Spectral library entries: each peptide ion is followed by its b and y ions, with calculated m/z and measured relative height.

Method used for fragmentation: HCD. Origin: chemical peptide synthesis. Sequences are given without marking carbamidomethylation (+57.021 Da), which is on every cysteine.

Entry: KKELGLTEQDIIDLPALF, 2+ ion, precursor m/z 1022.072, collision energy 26
279.170 6 y2
447.260 73 y4
499.324 2 b4
556.345 2 b5
560.344 19 y5
669.429 4 b6
675.371 2 y6
684.890 2 b12²⁺
742.404 12 b13²⁺
798.946 31 b14²⁺
847.472 8 b15²⁺
882.991 56 b16²⁺
899.520 2 b8
939.533 100 b17²⁺
1027.578 2 b9
1142.605 4 b10
1255.689 4 b11
1368.773 4 b12

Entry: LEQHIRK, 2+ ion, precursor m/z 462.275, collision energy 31
147.113 100 y1
243.134 25 b2
303.214 27 y2
341.211 27 y5²⁺
389.222 19 b6²⁺
405.733 33 y6²⁺
416.298 29 y3
553.357 37 y4
681.415 67 y5
810.458 25 y6

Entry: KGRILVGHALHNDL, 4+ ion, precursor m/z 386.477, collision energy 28
132.102 37 y1
223.159 4 b6³⁺
247.129 23 y2
284.700 4 b5²⁺
287.852 12 b8³⁺
334.234 5 b6²⁺
341.680 4 y6²⁺
361.172 4 y3
362.745 7 b7²⁺
394.912 26 b11³⁺
410.209 2 y7²⁺
431.275 26 b8²⁺
432.926 25 b12³⁺
438.720 2 y8²⁺
466.793 26 b9²⁺
471.269 100 b13³⁺
472.269 61 y13³⁺
488.254 5 y9²⁺
498.231 9 y4
523.335 19 b10²⁺
568.393 2 b5
591.865 12 b11²⁺
611.315 7 y5
682.352 11 y6
724.483 4 b7

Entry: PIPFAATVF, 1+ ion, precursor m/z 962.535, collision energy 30
211.144 65 b2
308.197 26 b3
437.239 11 y4
455.265 41 b4
526.302 52 b5
597.340 87 b6
698.387 44 b7
752.398 100 y7
797.456 9 b8

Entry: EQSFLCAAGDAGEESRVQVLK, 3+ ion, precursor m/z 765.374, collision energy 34
147.113 27 y1
244.166 3 y4²⁺
258.108 26 b2
260.197 33 y2
359.265 12 y3
487.324 5 y4
572.820 3 y10²⁺
586.392 5 y5
605.293 6 b5
608.338 33 y11²⁺
665.852 5 y12²⁺
694.362 30 y13²⁺
729.881 45 y14²⁺
742.493 3 y6
765.400 100 y15²⁺
829.525 15 y7
845.415 73 y16²⁺
901.957 33 y17²⁺
958.568 11 y8
975.491 12 y18²⁺
1019.007 20 y19²⁺
1074.505 5 b20²⁺
1087.611 9 y9
1144.632 26 y10
1215.669 34 y11
1330.696 12 y12
1387.718 35 y13
1458.755 24 y14
1529.792 12 y15
1689.823 5 y16

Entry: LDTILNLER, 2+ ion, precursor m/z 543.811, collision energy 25
175.119 5 y1
229.118 35 b2
304.162 8 y2
330.166 31 b3
379.232 3 y6²⁺
417.246 8 y3
429.756 12 y7²⁺
443.250 13 b4
531.289 45 y4
556.334 4 b5
644.373 100 y5
670.377 1 b6
757.457 22 y6
858.504 41 y7
973.531 15 y8

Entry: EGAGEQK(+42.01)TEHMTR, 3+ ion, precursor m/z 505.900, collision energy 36
175.119 25 y1
187.071 59 b2
258.108 20 b3
272.637 23 y4²⁺
276.167 35 y2
337.158 5 y5²⁺
387.682 26 y6²⁺
407.207 57 y3
472.735 62 y7²⁺
486.717 5 b9²⁺
536.764 16 y8²⁺
544.266 75 y4
601.285 6 y9²⁺
629.796 35 y10²⁺
673.309 52 y5
774.356 100 y6
944.462 36 y7
1072.520 5 y8

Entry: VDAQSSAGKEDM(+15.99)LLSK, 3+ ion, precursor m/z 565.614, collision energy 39
147.113 47 y1
215.103 99 b2
234.145 100 y2
286.140 14 b3
347.229 30 y3
460.313 9 y4
490.260 4 y8²⁺
501.230 5 b5
518.771 7 y9²⁺
554.289 10 y10²⁺
588.262 4 b6
597.805 6 y11²⁺
607.348 14 y5
641.321 9 y12²⁺
722.375 12 y6
740.869 4 y14²⁺
798.383 6 y15²⁺
844.416 4 b9
851.418 15 y7
979.513 4 y8
1036.534 25 y9
1107.571 9 y10
1194.604 7 y11
1281.635 11 y12

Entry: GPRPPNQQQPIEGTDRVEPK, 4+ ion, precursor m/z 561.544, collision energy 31
147.113 5 y1
155.081 3 b2
187.108 2 y3²⁺
204.621 1 b4²⁺
244.166 33 y2
253.148 3 b5²⁺
310.169 7 b6²⁺
311.183 12 b3
374.198 11 b7²⁺
408.235 2 b4
414.223 7 y11³⁺
438.228 19 b8²⁺
451.241 6 y8²⁺
502.257 19 b9²⁺
515.762 9 y9²⁺
572.304 11 y10²⁺
619.331 21 b6
620.830 100 y11²⁺
628.378 3 y5
644.997 3 y17³⁺
667.336 3 b18³⁺
684.859 5 y12²⁺
729.382 1 y19³⁺
747.390 11 b7
748.889 2 y13²⁺
844.452 2 y7
875.448 8 b8
901.474 8 y8
1003.507 4 b9
1030.516 12 y9
1143.600 4 y10
1240.653 5 y11

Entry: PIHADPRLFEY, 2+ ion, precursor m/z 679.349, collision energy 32
182.081 6 y1
211.144 3 b2
348.203 7 b3
419.240 2 b4
534.267 10 b5
574.280 51 y9²⁺
588.812 2 b10²⁺
630.822 2 y10²⁺
824.430 100 y6
939.457 5 y7
1010.494 8 y8
1147.553 7 y9

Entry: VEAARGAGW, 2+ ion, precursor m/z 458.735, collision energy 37
205.097 9 y1
229.118 18 b2
262.119 7 y2
300.155 1 b3
390.177 1 y4
527.294 1 b5
546.278 4 y5
584.315 4 b6
617.315 15 y6
655.352 2 b7
688.353 100 y7
712.374 7 b8
817.395 50 y8

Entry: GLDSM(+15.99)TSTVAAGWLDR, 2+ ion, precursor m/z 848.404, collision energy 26
171.113 7 b2
175.119 12 y1
286.140 9 b3
290.146 13 y2
373.172 9 b4
403.230 27 y3
520.207 10 b5
589.309 12 y4
621.255 12 b6
646.331 52 y5
705.838 5 y13²⁺
708.287 3 b7
717.368 51 y6
763.351 2 y14²⁺
788.405 100 y7
809.335 5 b8
887.473 39 y8
908.403 8 b9
979.440 3 b10
988.521 36 y9
1050.477 4 b11
1075.553 47 y10
1176.601 44 y11
1293.578 2 b13
1323.636 7 y12
1410.668 2 y13